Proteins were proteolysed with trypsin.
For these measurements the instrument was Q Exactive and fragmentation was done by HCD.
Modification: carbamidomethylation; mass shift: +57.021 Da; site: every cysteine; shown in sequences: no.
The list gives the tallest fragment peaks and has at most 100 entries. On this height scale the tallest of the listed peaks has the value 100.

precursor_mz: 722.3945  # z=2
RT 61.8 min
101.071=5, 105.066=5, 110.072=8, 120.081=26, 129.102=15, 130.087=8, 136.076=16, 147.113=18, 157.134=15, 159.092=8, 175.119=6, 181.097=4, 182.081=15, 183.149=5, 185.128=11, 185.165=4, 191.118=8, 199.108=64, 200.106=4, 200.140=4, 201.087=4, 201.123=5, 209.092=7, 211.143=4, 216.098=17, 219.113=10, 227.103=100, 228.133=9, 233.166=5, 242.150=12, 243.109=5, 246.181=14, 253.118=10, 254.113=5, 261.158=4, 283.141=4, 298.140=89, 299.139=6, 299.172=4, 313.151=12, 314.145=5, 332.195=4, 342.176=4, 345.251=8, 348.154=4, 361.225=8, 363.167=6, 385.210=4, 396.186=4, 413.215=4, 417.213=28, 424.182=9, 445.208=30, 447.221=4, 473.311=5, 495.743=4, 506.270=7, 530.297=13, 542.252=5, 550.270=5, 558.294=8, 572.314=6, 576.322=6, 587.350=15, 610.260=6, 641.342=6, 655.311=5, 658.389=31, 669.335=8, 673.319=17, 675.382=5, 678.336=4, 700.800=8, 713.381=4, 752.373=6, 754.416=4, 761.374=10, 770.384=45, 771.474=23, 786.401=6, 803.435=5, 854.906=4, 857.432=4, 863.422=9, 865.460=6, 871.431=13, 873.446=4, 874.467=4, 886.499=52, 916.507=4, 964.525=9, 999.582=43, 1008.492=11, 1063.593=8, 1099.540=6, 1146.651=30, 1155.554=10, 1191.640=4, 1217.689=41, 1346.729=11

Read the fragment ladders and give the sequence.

The 2+ precursor at m/z 722.3945 corresponds to a neutral mass of 1442.774 Da.

Starting from water plus a proton (19.018), the y series reads from the C-terminus:
y1 147.113: +128.095 = K
y2 246.181: +99.068 = V
y3 345.251: +99.070 = V
y4 473.311: +128.060 = Q
y5 587.350: +114.039 = N
y6 658.389: +71.039 = A
y7 771.474: +113.085 = L/I
y8 886.499: +115.025 = D
y9 999.582: +113.083 = L/I
y10 1146.651: +147.069 = F
y11 1217.689: +71.038 = A
y12 1346.729: +129.040 = E
Difference between MH+ and the last y ion: 97.05 = P

Beginning at a proton (1.007), read the b ions from the N-terminus:
b2 227.103: +226.096 = possibly E + P
b3 298.140: +71.037 = A
b4 445.208: +147.068 = F
b5 558.294: +113.086 = L/I
b6 673.319: +115.025 = D
b7 786.401: +113.082 = L/I
b8 857.432: +71.031 = A
b10 1099.540: +242.108 = possibly E + L/I, or N + Q
Last b ion to MH+ minus water: 326.23 = an open gap

Peptide match PEAFLDIANQVVK; calc. mass 1442.777 Da. Note that the steps do not separate L from I.

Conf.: secure, 99%
Peak annotations:
101.071 immonium Q
120.081 immonium F
129.102 y_1-H2O
130.087 y_1-NH3
147.113 y_1
157.134 internal-IA-CO
185.128 internal-IA
191.118 internal-AF-CO
199.108 a_2
200.140 internal-QV-CO
201.087 internal-EA
209.092 b_2-H2O
219.113 internal-AF
227.103 b_2
228.133 internal-QV
233.166 internal-FL-CO
243.109 internal-NQ
246.181 y_2
261.158 internal-FL
298.140 b_3
299.172 internal-IAN
314.145 internal-ANQ
332.195 internal-AFL
342.176 internal-NQV
345.251 y_3
348.154 internal-EAF
413.215 internal-ANQV
417.213 a_4
445.208 b_4
447.221 internal-AFLD
473.311 y_4
530.297 a_5
558.294 b_5
587.350 y_5
655.311 b_6-H2O
658.389 y_6
673.319 b_6
771.474 y_7
786.401 b_7
857.432 b_8
886.499 y_8
999.582 y_9
1099.540 b_10
1146.651 y_10
1217.689 y_11
1346.729 y_12